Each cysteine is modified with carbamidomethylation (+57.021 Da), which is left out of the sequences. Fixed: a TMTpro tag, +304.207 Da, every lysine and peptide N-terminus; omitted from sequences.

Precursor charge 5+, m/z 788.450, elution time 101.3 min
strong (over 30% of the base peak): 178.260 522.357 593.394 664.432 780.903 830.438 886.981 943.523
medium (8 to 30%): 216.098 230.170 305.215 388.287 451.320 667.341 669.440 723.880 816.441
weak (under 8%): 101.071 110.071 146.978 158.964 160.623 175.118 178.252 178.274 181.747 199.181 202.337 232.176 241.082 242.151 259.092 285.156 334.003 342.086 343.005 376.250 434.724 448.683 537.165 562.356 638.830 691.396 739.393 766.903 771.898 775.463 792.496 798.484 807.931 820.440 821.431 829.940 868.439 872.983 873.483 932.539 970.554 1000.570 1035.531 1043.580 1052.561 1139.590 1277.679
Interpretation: AYAEELASHGLNVILISQEEEKLQAAAK (prob. 99%)
PTMs: only the fixed ones
Taxon: Mus musculus
Order not shown by the fragments: Y2-E4, L6-A7, Q18-E19, K22-L23
Peak labels: imm(Q) (101.07) | imm(H) (110.07) | int. SQ (216.10) | int. EE-H2O (241.08) | int. LQ (242.15) | int. EE (259.09) | int. GLN (285.16) | intact tag (305.22) | b1 (376.25) | y1 (451.32) | y2 (522.36) | int. EK (562.36) | y3 (593.39) | b9^2 (638.83) | y4 (664.43) | b10^2 (667.34) | y7^2 (669.44) | int. EEK (691.40) | b11^2 (723.88) | b4 (739.39) | b12-H2O^2 (771.90) | y5-NH3 (775.46) | b12^2 (780.90) | y5 (792.50) | y9^2 (798.48) | int. EEEK (820.44) | b13-H2O^2 (821.43) | b13^2 (830.44) | b5 (868.44) | b14^2 (886.98) | b15^2 (943.52) | y12^2 (970.55) | b17^2 (1043.58) | b7 (1052.56) | b8 (1139.59)

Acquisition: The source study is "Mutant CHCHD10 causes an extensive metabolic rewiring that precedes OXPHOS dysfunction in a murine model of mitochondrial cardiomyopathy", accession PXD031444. Biological source: Mus musculus. The sample: material: heart. Peptides were produced with trypsin as the protease. Instrument: Orbitrap Fusion Lumos (fragmentation by HCD).